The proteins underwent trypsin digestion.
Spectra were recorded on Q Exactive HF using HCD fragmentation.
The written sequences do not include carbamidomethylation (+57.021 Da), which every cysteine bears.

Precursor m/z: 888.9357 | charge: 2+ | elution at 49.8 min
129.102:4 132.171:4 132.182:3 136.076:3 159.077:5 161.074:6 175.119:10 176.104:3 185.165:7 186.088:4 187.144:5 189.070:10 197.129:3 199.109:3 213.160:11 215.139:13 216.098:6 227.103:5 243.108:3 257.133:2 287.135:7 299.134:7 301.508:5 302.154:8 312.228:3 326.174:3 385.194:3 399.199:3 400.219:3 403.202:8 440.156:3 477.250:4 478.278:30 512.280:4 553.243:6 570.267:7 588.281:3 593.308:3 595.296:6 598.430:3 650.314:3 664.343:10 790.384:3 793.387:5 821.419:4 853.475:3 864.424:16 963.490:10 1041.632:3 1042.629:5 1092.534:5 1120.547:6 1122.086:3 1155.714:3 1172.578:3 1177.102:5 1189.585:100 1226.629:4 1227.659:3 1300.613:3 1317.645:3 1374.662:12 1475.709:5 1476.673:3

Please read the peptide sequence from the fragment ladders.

Precursor at m/z 888.9357 and 2+, hence neutral mass 1775.857 Da.

Here is the y series, read from the C-terminus and starting from water plus a proton (19.018):
y1 175.119: +156.101 = R
y? 478.278: +303.159 = a gap that could be F + R
y? 593.308: +115.030 = D
y? 664.343: +71.035 = A
y? 793.387: +129.044 = E
y? 864.424: +71.037 = A
y? 963.490: +99.066 = V
y? 1092.534: +129.044 = E
y? 1189.585: +97.051 = P
y? 1317.645: +128.060 = Q
y? 1374.662: +57.017 = G
y? 1475.709: +101.047 = T
Interval from the last y ion to the full peptide (MH+): 301.16 = unidentified residues

b series, read from the N-terminus, starting from a proton (1.007):
b2 189.070: +188.063 = a gap that could be G + M, or S + T
b3 302.154: +113.084 = L/I
b4 403.202: +101.048 = T
b6 588.281: +185.079 = a gap that could be A + N, or G + Q

Combined: [188.063 Da]LTGQPEVAEAD[303.159 Da]R. These steps give only the mass of each gap. Mass does not tell L from I, so L stands for either.

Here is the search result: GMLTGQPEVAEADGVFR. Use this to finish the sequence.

188.063 = GM (calculated 188.062)
303.159 = GVF (calculated 303.158)
Whole peptide: calculated 1775.851 Da, measured 1775.857.

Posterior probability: 0.99
Marked peaks: 175.119 (y_1), 478.278 (y_4), 593.308 (y_5), 664.343 (y_6), 793.387 (y_7), 864.424 (y_8), 963.490 (y_9), 1092.534 (y_10), 1189.585 (y_11), 595.296 (y_11^2), 1317.645 (y_12), 1374.662 (y_13), 1475.709 (y_14), 189.070 (b_2), 302.154 (b_3), 403.202 (b_4), 588.281 (b_6), 1300.613 (y_12-17), 385.194 (b_4-18), 570.267 (b_6-18), 161.074 (a_2), 159.077 (int. TG), 186.088 (int. GQ), 187.144 (int. LT-28), 197.129 (int. LT-18), 199.109 (int. PE-28), 215.139 (int. LT), 227.103 (int. PE), 287.135 (int. TGQ), 326.174 (int. PEV), 400.219 (int. LTGQ)